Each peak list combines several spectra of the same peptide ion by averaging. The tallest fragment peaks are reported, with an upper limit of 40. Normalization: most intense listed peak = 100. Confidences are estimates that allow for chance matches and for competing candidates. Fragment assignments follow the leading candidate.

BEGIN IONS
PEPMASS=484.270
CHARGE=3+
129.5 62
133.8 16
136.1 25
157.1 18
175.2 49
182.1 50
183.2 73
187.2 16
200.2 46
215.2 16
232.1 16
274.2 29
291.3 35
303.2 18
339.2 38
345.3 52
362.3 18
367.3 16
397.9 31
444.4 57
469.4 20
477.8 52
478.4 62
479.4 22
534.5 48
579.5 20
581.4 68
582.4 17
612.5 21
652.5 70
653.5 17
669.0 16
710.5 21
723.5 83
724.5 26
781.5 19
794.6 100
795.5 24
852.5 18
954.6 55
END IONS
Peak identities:
ion	m/z
y1	175.2
y2	274.2
y3	345.3
y4	444.4
y5	581.4
y5++	291.3
y6	652.5
y7	723.5
y7++	362.3
y8	794.6
y8++	397.9
y9	954.6
y9++	477.8
y10++	534.5
y12++	612.5
y1-H2O	157.1
b4-NH3	367.3
b7-H2O	710.5
b8-H2O	781.5
b9-H2O	852.5
a2	200.2
a5 or y9-NH3++	469.4
y5 isotope	582.4
y6 isotope	653.5
y7 isotope	724.5
y8 isotope	795.5
Plausible peptides: {"QVGVLC[Carbamidomethyl]AAAHVAVR": "99%"}
PTMs: carbamidomethylation on C6 | Formula: C62H107N21O17S | Bond coverage: 11 of 13

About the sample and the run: The biological material was derived from Zea mays. For these spectra the fragmentation method was HCD. Expect fragment mass errors of up to 0.5 m/z.